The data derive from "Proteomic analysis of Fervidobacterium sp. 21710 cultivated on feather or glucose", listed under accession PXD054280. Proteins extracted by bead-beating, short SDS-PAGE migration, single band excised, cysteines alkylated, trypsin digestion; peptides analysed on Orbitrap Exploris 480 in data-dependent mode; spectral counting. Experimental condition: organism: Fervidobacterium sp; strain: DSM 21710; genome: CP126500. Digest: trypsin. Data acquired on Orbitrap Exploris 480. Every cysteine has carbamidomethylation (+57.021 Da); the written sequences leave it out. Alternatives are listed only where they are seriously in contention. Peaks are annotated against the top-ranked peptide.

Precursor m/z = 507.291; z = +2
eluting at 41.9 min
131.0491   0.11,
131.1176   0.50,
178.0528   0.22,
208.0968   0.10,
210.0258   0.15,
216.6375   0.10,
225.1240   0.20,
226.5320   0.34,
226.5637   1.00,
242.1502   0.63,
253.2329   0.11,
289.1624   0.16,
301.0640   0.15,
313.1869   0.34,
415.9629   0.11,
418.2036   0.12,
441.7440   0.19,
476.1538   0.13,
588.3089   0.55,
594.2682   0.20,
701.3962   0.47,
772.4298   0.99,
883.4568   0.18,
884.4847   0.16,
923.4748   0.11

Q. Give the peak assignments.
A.
289.1624  y2
418.2036  y3
588.3089  y5
701.3962  y6
772.4298  y7
242.1502  b2
313.1869  b3
883.4568  y8-17
441.7440  y8-18(2+)
225.1240  b2-17

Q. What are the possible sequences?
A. LQALGLENR (confidence 0.99)

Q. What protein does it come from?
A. ABC transporter substrate-binding protein (ENT78_10490, A0A7V4KFC6, Fervidobacterium pennivorans), residues 58 to 66; it is shared, with other genes numbering 2.